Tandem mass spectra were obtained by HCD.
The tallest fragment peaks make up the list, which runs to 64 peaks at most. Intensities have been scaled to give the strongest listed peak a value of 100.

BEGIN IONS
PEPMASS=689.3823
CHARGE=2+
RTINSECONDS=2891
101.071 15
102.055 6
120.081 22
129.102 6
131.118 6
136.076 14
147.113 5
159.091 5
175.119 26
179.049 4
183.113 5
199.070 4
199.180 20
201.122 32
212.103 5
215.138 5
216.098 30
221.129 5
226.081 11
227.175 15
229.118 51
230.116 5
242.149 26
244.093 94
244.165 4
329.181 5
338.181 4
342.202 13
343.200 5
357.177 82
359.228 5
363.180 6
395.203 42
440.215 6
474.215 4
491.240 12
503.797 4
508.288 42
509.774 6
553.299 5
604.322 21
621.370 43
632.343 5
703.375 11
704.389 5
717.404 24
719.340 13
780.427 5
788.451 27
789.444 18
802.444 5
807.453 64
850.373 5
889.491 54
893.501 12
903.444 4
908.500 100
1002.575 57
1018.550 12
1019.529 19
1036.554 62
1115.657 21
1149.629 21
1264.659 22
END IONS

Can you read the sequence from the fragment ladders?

Precursor record: m/z 689.3823 | charge 2+ | neutral mass 1376.750 Da.

Stepping through the y ions from the C-terminus, beginning from water plus a proton (19.018):
y1 175.119: +156.101 = R
y2 338.181: +163.062 = Y
y3 395.203: +57.022 = G
y4 508.288: +113.085 = L/I
y5 621.370: +113.082 = L/I
y6 807.453: +186.083 = W
y7 908.500: +101.047 = T
y8 1036.554: +128.054 = Q
y9 1149.629: +113.075 = L/I
y10 1264.659: +115.030 = D
Beyond the last y ion, up to the whole peptide (MH+): 113.10 = L/I

The b-ion series, read from the N-terminus, with a start of 1.007 (one proton):
b2 229.118: +228.111 = a gap, perhaps D + L/I, or E + V, or M + P
b3 342.202: +113.084 = L/I

The peptide matched here is IDIQTWILGYR; its mass is calculated as 1376.745 Da. The mass differences alone cannot distinguish L from I.

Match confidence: very high
Peak assignments: y7 = 908.500; internal-DIQ = 357.177; y6 = 807.453; y8 = 1036.554; b2 = 229.118; y5 = 621.370; y3 = 395.203; y4 = 508.288; a2 = 201.122; internal-IQ = 242.149; y1 = 175.119; y10 = 1264.659; y9 = 1149.629; internal-IL-CO = 199.180; y8-NH3 = 1019.529; internal-IL = 227.175; immonium Q = 101.071; immonium Y = 136.076; b3 = 342.202; y8-H2O = 1018.550; y8-H2O 2+ = 509.774; immonium W = 159.091; b5-H2O = 553.299; y2 = 338.181